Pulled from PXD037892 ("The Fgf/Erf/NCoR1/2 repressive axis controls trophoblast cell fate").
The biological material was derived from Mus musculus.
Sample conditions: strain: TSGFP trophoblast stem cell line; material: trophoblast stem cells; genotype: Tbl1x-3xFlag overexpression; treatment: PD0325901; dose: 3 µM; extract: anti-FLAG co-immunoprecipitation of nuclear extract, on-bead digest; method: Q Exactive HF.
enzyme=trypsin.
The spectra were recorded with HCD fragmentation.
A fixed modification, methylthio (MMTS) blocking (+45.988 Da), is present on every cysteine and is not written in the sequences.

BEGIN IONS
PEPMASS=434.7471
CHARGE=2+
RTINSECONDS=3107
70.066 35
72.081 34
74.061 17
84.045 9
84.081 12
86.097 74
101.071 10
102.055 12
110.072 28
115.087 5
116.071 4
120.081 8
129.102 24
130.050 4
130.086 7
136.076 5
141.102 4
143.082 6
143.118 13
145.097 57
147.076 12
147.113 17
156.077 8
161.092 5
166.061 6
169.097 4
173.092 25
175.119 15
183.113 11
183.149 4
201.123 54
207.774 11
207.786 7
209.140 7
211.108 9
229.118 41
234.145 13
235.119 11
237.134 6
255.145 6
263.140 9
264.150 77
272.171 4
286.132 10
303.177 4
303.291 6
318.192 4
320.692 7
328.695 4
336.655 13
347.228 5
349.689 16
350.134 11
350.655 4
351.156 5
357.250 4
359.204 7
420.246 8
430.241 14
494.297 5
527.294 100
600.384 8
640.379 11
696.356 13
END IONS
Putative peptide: EVLPASPR
Chance of being right: 0.99
Error: -2.0 ppm
Share of listed intensity explained: 52%
Bonds covered: 6 of 7
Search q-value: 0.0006
From protein: Ankyrin repeat domain-containing protein 11 (Ankrd11, E9Q4F7)
Position in protein: 1671-1678
Neutral mass: 867.480 Da
Stretches of unproven order: E1-V2
Fragment ions: [(70.066, "imm P"), (72.081, "imm V"), (84.045, "imm E-18"), (86.097, "imm L/I"), (102.055, "a1"), (141.102, "internal PA-28"), (169.097, "internal PA"), (175.119, "y1"), (201.123, "a2"), (211.108, "b2-18"), (229.118, "b2"), (255.145, "y2-17"), (264.150, "y5^2"), (272.171, "y2"), (320.692, "y6^2"), (359.204, "y3"), (430.241, "y4"), (527.294, "y5"), (640.379, "y6")]